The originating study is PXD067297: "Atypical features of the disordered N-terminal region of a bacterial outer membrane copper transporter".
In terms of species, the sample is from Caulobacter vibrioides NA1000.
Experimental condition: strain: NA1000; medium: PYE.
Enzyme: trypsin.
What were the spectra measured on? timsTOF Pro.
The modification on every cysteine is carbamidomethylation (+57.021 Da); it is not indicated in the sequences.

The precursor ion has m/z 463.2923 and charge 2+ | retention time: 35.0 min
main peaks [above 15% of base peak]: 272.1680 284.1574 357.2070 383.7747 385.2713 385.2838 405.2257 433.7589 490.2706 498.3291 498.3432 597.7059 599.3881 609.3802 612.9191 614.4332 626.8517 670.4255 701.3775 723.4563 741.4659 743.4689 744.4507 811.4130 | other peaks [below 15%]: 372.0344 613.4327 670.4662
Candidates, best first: {"ALAATLLPR": "99%"}
PTMs: none
Bond coverage: 5 of 8
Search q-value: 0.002
From protein: ARO8 family aminotransferase/HTH DNA-binding protein (CCNA_03215, A0A0H3CE95)
Residues: 393-401
Species: Caulobacter vibrioides
Explained peaks:
m/z 272.1680: y2
m/z 498.3432: y4
m/z 599.3881: y5
m/z 670.4255: y6
m/z 741.4659: y7
m/z 723.4563: y7-H2O